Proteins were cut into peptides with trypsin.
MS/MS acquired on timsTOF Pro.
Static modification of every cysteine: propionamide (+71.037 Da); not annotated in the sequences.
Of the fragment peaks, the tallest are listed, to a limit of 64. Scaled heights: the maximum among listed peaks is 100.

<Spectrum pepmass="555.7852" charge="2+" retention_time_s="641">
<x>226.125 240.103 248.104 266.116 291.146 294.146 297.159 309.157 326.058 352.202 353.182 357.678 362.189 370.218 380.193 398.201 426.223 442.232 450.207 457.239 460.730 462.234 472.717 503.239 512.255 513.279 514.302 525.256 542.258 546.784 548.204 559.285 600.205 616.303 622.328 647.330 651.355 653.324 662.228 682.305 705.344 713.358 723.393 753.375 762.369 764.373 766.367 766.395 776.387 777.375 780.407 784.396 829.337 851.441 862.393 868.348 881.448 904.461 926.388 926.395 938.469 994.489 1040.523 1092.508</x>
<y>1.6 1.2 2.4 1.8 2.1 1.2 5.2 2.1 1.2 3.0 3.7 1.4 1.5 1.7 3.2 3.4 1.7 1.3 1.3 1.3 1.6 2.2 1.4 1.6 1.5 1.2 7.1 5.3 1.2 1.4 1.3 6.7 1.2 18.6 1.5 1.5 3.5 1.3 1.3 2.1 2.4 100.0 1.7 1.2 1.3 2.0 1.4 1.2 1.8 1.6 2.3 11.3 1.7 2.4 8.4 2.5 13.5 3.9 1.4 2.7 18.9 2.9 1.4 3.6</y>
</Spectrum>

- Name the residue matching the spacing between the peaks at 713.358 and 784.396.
  The spacing comes out at 71.038. That corresponds to alanine (A), residue mass 71.037.

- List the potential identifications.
  ATGPAPGPTGER [high, 99%]

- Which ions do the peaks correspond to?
  462.234 y4, 559.285 y5, 616.303 y6, 713.358 y7, 784.396 y8, 881.448 y9, 938.469 y10, 398.201 b5, 542.258 y5-NH3, 460.730 y10-H2O++, 309.157 b4-H2O, 380.193 b5-H2O, 353.182 int PGPT

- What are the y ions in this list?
  y4, y5, y6, y7, y8, y9 and y10.

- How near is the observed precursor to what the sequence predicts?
  The m/z calculates to 555.7805, so the error is +8.4 ppm.

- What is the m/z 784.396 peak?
  That peak, m/z 784.396, is y8: the last 8 residues (APGPTGER), charge 1+.

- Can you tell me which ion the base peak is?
  The peak at m/z 713.358 comes from y7, that is, the last 7 residues (PGPTGER), charge 1+.